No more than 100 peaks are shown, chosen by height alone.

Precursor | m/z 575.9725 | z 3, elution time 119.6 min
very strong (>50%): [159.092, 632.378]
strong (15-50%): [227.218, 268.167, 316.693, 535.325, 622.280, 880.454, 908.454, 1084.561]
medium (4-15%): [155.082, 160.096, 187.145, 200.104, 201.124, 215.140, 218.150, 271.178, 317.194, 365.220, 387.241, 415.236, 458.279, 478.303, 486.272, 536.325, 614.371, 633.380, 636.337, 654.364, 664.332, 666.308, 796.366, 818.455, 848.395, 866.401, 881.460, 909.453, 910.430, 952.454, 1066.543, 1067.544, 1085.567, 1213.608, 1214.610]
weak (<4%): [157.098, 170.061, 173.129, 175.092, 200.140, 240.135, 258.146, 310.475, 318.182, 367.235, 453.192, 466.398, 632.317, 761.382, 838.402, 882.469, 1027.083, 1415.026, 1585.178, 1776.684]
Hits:
* AAGVTIEPFWPGLFAK with a sodium ion in place of a proton (+21.982 Da); the site is not settled, highly likely
Protein: Large ribosomal subunit protein P1 (rplp1, Q6P5K5)
Annotated peaks: internal PG = 155.082 | internal GV = 157.098 | imm. W = 159.092 | imm. W isotope = 160.096 | internal TI-CO = 187.145 | b3 = 200.104 | y2-H2O = 200.140 | y2-NH3 = 201.124 | internal TI = 215.140 | y2 = 218.150 | internal GVT-H2O = 240.135 | internal GVT = 258.146 | y5 2+ = 268.167 | y6 2+ = 316.693 | y6 2+ isotope = 317.194 | internal GLF = 318.182 | y3 = 365.220 | internal PGLF = 415.236 | y4 = 478.303 | internal PGLFA = 486.272 | y5 = 535.325 | y5 isotope = 536.325 | y6 = 632.378 | y6 isotope = 633.380 | a7 = 636.337 | b7 = 664.332 | b8 = 761.382 | y7 = 818.455 | a9 = 880.454 | a9 isotope = 881.460 | a9 2nd isotope = 882.469 | b9 = 908.454 | b9 isotope = 909.453 | y10 = 1213.608 | y10 isotope = 1214.610

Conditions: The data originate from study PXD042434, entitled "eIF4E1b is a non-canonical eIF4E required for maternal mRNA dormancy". Origin (species): Danio rerio. Enzymatic digestion was performed using trypsin. Fragmentation was done with HCD.